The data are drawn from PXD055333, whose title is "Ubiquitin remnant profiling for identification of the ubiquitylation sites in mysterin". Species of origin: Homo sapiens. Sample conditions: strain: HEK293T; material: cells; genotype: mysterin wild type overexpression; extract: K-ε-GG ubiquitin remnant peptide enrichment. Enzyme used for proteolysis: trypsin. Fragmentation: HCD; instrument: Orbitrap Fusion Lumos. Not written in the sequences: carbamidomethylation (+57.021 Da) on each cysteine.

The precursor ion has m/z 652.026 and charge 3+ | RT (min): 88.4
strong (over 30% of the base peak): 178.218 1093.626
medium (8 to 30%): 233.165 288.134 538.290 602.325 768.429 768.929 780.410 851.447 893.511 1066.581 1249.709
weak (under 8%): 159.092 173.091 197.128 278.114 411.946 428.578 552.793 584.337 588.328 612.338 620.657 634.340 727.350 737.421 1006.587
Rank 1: ASFITANGVSLLK[+114.0429]DLYK - fairly confident
Elemental formula: C89H144N22O27; Theoretical neutral mass: 1953.0571 Da; Share of listed intensity explained: 37%; Source protein: Protein unc-45 homolog A (UNC45A, Q9H3U1); Protein positions: 471-487; Species: Homo sapiens; Precursor neutral mass: 1953.056 Da; Order not fixed by the main ion series: A1-I4, T5-N7, G8-V9, D14-K17
Fragment annotation:
538.290,y4
780.410,y5
893.511,y6
1006.587,y7
1093.626,y8
1249.709,y10
768.429,y13^2+
588.328,y9-NH3^2+
288.134,b3-H2O
584.337,int(LLK[+114.0429]D)
768.929,y13^2+ isotope